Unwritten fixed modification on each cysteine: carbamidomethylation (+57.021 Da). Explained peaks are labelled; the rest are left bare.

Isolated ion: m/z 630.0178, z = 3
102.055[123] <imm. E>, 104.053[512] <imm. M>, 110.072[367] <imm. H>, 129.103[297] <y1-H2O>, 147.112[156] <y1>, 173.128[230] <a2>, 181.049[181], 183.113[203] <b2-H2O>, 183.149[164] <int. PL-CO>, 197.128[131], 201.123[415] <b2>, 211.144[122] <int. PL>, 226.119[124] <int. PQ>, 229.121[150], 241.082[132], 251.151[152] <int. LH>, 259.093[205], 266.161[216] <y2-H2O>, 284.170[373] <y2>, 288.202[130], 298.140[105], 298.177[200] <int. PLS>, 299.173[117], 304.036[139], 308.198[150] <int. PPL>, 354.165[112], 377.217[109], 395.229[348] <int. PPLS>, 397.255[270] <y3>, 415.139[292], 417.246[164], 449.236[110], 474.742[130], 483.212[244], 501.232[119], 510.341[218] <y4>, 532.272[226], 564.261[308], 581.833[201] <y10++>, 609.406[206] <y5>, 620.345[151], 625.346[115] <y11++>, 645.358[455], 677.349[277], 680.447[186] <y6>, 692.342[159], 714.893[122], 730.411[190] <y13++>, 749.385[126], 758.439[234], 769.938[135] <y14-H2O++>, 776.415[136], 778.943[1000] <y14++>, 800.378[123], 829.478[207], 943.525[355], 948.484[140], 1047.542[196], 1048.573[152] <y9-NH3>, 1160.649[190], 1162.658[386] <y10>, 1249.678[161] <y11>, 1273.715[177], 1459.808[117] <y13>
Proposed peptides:
1. ISMPPLSPQEQAVILHK: 99%
Modifications: none
Calculated monoisotopic mass: 1887.0288 Da
Precursor error: +1.5 ppm
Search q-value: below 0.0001
Protein: peptide-methionine (R)-S-oxide reductase (HCBAA847_0927, A0AAI8MLZ5)
Protein positions: 5-21
Taxon: Helicobacter cinaedi
Measured neutral mass: 1887.032 Da

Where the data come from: Origin (species): Helicobacter cinaedi CCUG 18818 = ATCC BAA-847. Conditions of this sample: strain: ATCC BAA-847. Digested with trypsin. Mass spectrometer used: Q Exactive HF.